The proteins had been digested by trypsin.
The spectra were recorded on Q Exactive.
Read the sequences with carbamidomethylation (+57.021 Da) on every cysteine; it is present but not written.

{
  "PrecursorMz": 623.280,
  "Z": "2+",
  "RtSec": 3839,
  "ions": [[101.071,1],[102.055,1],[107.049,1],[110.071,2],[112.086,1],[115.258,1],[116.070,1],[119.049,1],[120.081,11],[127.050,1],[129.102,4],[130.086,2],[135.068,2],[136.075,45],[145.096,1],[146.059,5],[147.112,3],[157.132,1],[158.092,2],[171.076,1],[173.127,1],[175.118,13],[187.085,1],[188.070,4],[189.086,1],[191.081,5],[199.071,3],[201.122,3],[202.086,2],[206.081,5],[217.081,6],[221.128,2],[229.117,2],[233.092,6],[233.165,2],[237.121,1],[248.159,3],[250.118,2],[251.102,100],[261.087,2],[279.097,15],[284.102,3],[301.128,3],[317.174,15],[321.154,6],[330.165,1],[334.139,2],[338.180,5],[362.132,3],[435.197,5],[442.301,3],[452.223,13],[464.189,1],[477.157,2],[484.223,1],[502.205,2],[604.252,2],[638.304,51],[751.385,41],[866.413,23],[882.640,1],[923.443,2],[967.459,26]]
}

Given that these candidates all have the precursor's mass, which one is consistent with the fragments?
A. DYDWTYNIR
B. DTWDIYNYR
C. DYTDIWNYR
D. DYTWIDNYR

C

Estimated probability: 99%
Fragment ions:
mz,ion
112.086,imm(R-17)
136.075,imm(Y)
158.092,y1-17
175.118,y1
189.086,internal TD-28
199.071,internal TD-18
201.122,internal DI-28
217.081,internal TD
229.117,internal DI
251.102,a2
261.087,b2-18
279.097,b2
301.128,internal WN
321.154,y2-17
330.165,internal TDI
338.180,y2
362.132,b3-18
435.197,y3-17
452.223,y3
464.189,internal WNY
477.157,b4-18
638.304,y4
751.385,y5
866.413,y6
967.459,y7